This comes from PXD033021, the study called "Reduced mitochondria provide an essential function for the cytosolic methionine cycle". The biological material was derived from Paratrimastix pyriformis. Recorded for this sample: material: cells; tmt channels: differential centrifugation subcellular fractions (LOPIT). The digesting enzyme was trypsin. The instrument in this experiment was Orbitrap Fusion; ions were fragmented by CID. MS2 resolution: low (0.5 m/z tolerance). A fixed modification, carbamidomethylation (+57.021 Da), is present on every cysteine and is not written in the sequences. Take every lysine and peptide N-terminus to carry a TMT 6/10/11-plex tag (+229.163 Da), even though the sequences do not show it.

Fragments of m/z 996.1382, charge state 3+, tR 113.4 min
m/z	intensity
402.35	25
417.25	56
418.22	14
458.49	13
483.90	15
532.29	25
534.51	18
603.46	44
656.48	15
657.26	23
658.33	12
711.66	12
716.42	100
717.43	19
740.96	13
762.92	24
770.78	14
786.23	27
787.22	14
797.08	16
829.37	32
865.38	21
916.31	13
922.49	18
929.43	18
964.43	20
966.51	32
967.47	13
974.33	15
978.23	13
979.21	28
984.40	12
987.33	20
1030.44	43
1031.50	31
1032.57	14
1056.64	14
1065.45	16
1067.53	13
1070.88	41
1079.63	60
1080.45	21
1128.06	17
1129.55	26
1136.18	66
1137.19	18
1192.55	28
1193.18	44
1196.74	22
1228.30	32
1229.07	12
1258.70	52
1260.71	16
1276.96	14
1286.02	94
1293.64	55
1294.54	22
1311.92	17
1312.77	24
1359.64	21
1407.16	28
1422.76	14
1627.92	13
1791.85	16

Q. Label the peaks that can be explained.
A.
417.25,y(3) +LER
532.29,y(4) +D
603.46,y(5) +A
716.42,y(6) +L
829.37,y(7) +I
966.51,y(8) +H
483.90,y(8) 2+
1067.53,y(9) +T
534.51,y(9) 2+
1196.74,y(10) +E
656.48,y(11) 2+ +D
770.78,y(13) 2+ +TQ
1627.92,y(14) +S
865.38,y(15) 2+ +T
929.43,y(16) 2+ +E
979.21,y(17) 2+ +V
402.35,b(2) +GD
657.26,b(5) +SPA
786.23,b(6) +E
1030.44,b(8) +ED
1129.55,b(9) +V
1258.70,b(10) +E
1359.64,b(11) +T
1079.63,b(18) 2+
1136.18,b(19) 2+ +I
1228.30,b(21) 2+ +LA
1286.02,b(22) 2+ +D
418.22,y(3) isotope
658.33,b(5) isotope
717.43,y(6) isotope
787.22,b(6) isotope
967.47,y(8) isotope
1031.50,b(8) isotope

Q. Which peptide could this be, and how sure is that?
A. GDSPAEEDVETSTQDETHILADLER
Probability: 0.99

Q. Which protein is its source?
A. Cation channel family protein (PAPYR_841, A0ABQ8UZM6), residues 1961 to 1985.

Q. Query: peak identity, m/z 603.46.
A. m/z 603.46, ion y(5), the last 5 residues (ADLER), charge 1+.

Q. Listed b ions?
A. b2, b5, b6, b8, b9, b10, b11, b18, b19, b21 and b22.